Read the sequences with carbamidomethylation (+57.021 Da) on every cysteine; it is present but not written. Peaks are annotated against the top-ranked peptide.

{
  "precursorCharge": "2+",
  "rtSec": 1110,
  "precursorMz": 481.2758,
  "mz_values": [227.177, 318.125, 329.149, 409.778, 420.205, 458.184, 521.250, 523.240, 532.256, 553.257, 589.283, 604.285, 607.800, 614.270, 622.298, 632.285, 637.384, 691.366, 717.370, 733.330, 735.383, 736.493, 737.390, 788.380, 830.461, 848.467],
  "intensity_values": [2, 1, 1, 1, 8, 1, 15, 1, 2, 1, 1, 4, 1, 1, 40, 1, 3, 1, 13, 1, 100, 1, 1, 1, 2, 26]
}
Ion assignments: y4 420.205; y5 521.250; y6 622.298; y7 735.383; y8 848.467; b2 227.177; y6-H2O 604.285; y7-H2O 717.370; y8-H2O 830.461; int. TTD 318.125
Likeliest peptide: LLLTTTDGK
Reliability: confident
PTMs: none
Precursor mass error: -12.6 ppm
Share of listed intensity explained: 91%
Bonds covered: 5 of 8
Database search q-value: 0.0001
Protein: Ribophorin II C-terminal domain-containing protein (PDIGIT_LOCUS8698, A0A9W4XKT3)
Protein positions: 67-75
Taxon: Periconia digitata
Residues the ladder does not order: T6-K9

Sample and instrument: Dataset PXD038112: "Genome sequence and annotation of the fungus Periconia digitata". Taxonomy: Periconia digitata. The sample: strain: Y3 (CNCM I-4278); material: mycelium. The protease used was trypsin. Spectra from timsTOF Pro.